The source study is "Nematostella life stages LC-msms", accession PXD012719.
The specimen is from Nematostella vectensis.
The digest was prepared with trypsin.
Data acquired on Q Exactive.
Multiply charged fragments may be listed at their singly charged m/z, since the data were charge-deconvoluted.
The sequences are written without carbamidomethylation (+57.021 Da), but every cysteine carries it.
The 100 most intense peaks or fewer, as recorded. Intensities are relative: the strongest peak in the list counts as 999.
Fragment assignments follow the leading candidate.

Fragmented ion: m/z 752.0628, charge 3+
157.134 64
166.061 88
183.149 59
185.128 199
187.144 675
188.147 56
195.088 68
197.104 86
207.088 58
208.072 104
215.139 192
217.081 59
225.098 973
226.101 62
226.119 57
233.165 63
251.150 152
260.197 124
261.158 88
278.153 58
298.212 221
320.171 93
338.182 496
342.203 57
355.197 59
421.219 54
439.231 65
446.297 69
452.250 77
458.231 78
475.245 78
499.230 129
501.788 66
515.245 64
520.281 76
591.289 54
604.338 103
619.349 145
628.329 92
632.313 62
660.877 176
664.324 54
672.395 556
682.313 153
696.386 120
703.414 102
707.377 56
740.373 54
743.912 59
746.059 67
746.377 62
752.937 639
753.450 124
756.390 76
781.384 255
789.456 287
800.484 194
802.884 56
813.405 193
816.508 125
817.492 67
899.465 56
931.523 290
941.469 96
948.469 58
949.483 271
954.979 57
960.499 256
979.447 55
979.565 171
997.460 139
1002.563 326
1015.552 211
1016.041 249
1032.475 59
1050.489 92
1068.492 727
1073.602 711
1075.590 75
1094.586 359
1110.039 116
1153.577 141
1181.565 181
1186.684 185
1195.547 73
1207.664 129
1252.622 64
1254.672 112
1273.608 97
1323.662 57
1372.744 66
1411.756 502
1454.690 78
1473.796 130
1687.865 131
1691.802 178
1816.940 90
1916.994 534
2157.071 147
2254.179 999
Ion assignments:
| m/z | ion |
|---|---|
| 260.197 | y2 |
| 446.297 | y4 |
| 672.395 | y6 |
| 800.484 | y7 |
| 931.523 | y8 |
| 1002.563 | y9 |
| 501.788 | y9²⁺ |
| 1073.602 | y10 |
| 1186.684 | y11 |
| 1372.744 | y13 |
| 1473.796 | y14 |
| 1687.865 | y16 |
| 1916.994 | y18 |
| 1015.552 | y19²⁺ |
| 225.098 | b2 |
| 338.182 | b3 |
| 439.231 | b4 |
| 682.313 | b6 |
| 781.384 | b7 |
| 997.460 | b9 |
| 499.230 | b9²⁺ |
| 1068.492 | b10 |
| 1181.565 | b11 |
| 591.289 | b11²⁺ |
| 1252.622 | b12 |
| 1323.662 | b13 |
| 1454.690 | b14 |
| 948.469 | b18²⁺ |
| 215.139 | y4-NH3²⁺ |
| 899.465 | y17-H2O²⁺ |
| 207.088 | b2-H2O |
| 320.171 | b3-H2O |
| 421.219 | b4-H2O |
| 979.447 | b9-H2O |
| 1050.489 | b10-H2O |
| 197.104 | a2 |
| 1153.577 | a11 |
| 746.059 | precursor-H2O³⁺ |
| 746.377 | precursor-NH3³⁺ |
| 2254.179 | precursor |
| 157.134 | AI-CO internal |
| 185.128 | AI internal |
| 217.081 | TD internal |
| 251.150 | HL internal |
| 355.197 | KPE internal |
| 226.101 | b2+i |
Best hit: SHLTQDVTDAIAAMKPESVLK
Est. probability: 0.99
Other possibilities: -
Modified residues: none; Formula: C97H164N26O33S; Calculated monoisotopic mass: 2253.1675 Da; Mass error: -0.4 ppm; Matched intensity: 56%; Bonds covered: 17 of 20; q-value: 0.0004; From protein: 3'(2'),5'-bisphosphate nucleotidase 1 (NEMVEDRAFT_v1g210710, A7SDS6); Position in protein: 203-223; Species: Nematostella vectensis